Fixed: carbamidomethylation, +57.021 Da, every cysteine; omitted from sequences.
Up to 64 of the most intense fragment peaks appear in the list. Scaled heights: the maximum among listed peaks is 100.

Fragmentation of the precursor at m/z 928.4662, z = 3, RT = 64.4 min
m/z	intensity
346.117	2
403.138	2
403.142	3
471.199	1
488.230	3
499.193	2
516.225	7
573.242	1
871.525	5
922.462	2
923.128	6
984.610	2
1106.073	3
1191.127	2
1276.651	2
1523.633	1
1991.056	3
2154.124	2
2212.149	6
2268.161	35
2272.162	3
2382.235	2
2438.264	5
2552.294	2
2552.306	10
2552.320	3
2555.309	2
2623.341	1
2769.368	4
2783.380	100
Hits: {"CANGIGGYCDNVLEYLLPDKLLGTK": "90%"}
Intensity explained: 86%
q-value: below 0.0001
Residues the ladder does not order: C9-E14, Y15-L16, P18-K25
Matched peaks: p (2783.38) | y20 (2268.16) | y23 (2552.31) | b5 (516.23) | y22 (2438.26) | y8 (871.53) | a5 (488.23) | y19^2+ (1106.07) | y17 (1991.06) | y23^2+ (1276.65) | b3 (346.12) | b4 (403.14) | y9 (984.61) | y21^2+ (1191.13) | b5-NH3 (499.19) | p-H2O^3+ (922.46) | y18 (2154.12) | b14 (1523.63) | y24 (2623.34) | b6 (573.24)

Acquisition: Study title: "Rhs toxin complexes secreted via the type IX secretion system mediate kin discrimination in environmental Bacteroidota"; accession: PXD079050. Sample origin: Chryseobacterium nematophagum. Experimental condition: material: culture supernatant (secreted proteins); genotype: wild type; time: overnight culture; extract: TCA precipitation. Protease for the digest: trypsin. Mass spectrometer: timsTOF HT.